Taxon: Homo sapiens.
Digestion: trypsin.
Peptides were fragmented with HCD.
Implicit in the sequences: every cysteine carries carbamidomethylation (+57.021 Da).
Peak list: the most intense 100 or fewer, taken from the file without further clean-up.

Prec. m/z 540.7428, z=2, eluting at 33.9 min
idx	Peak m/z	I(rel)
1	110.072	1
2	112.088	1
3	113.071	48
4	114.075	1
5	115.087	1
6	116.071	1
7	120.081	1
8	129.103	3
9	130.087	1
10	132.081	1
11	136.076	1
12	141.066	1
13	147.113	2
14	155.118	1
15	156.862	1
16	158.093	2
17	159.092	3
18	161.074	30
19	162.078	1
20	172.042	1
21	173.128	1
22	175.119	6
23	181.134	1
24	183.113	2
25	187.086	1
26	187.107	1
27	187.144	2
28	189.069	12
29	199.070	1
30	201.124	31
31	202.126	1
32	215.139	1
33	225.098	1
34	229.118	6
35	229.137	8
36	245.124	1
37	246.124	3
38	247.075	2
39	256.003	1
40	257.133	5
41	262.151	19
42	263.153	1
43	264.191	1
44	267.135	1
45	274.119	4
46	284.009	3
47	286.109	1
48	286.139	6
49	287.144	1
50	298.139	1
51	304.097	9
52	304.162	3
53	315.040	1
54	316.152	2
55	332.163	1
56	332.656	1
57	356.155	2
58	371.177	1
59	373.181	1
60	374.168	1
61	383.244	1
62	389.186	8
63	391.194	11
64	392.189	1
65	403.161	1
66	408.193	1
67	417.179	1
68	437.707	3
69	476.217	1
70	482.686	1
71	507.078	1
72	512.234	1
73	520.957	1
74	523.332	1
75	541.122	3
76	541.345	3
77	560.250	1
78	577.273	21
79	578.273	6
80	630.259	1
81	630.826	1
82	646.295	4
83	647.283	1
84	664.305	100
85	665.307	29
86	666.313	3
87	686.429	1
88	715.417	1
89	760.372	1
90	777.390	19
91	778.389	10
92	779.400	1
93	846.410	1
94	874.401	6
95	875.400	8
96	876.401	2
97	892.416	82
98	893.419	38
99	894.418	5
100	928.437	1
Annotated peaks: 175.12 [y1 +R], 262.15 [y2 +S], 391.19 [y3 +E], 577.27 [y4 +W], 664.31 [y5 +S], 332.66 [y5^2+], 777.39 [y6 +L], 892.42 [y7 +D], 512.23 [y8^2+ +M], 189.07 [b2 +GM], 304.10 [b3 +D], 417.18 [b4 +L], 158.09 [y1-NH3], 245.12 [y2-NH3], 373.18 [y3-H2O], 374.17 [y3-NH3], 560.25 [y4-NH3], 646.30 [y5-H2O], 647.28 [y5-NH3], 874.40 [y7-H2O], 437.71 [y7-H2O^2+], 161.07 [a2], 389.19 [a4], 173.13 [int LS-CO], 183.11 [int LS-H2O], 201.12 [int LS], 229.12 [int DL], 246.12 [int SW-CO], 247.08 [int MD], 274.12 [int SW], 298.14 [int DLS-H2O], 316.15 [int DLS], 403.16 [int SWE], 112.09 [Imm-R-NH3], 159.09 [Imm-W], 162.08 [a2 iso1], 202.13 [int LS iso1], 263.15 [y2 iso1], 578.27 [y4 iso1], 665.31 [y5 iso1], 666.31 [y5 iso2], 778.39 [y6 iso1], 779.40 [y6 iso2], 893.42 [y7 iso1], 894.42 [y7 iso2]
Sequences that fit:
1) GMDLSWESR (99%)
Molecular formula: C45H69N13O16S
Monoisotopic mass: 1079.4706 Da
Precursor error: +0.4 ppm
Backbone bonds with an ion: 8 of 8
Observed mass: 1079.471 Da